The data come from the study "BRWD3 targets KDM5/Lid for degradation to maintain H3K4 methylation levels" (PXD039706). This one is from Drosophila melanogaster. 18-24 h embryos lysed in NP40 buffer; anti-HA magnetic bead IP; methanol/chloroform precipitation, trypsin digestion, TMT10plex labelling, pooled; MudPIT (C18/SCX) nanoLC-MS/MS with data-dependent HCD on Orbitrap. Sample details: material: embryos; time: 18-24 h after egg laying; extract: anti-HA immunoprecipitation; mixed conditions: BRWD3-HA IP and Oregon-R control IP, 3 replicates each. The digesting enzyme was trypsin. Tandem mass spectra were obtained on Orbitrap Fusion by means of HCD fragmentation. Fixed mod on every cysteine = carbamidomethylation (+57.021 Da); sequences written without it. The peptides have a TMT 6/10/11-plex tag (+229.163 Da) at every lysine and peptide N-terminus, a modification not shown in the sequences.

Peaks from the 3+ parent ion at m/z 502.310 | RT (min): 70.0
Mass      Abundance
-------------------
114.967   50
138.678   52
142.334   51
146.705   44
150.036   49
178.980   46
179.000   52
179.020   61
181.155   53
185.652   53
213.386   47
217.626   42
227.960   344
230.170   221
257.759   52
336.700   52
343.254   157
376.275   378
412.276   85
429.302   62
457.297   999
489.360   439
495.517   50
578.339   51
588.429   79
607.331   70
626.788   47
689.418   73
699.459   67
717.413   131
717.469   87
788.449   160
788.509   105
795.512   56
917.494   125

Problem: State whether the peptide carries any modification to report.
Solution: No, nothing to report.

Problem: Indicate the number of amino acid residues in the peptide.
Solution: 9 residues in total.

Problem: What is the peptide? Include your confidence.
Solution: LNPYAEVLK (confidence 0.99)

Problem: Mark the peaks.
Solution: 230.170 -> whole tag | 343.254 -> b1 | 376.275 -> y1 | 429.302 -> a2 | 457.297 -> b2 | 489.360 -> y2 | 588.429 -> y3 | 689.418 -> a4 | 699.459 -> y4-H2O | 717.413 -> b4 | 717.469 -> y4 | 788.449 -> b5 | 788.509 -> y5 | 917.494 -> b6

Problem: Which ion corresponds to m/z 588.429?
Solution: m/z 588.429 is assigned as y3, that is, the last 3 residues (VLK), charge 1+.

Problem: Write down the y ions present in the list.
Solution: y1, y2, y3, y4 and y5.

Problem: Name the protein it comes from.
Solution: Large ribosomal subunit protein uL4 (RpL4, P09180), residues 331 to 339.

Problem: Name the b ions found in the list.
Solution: b1, b2, b4, b5 and b6.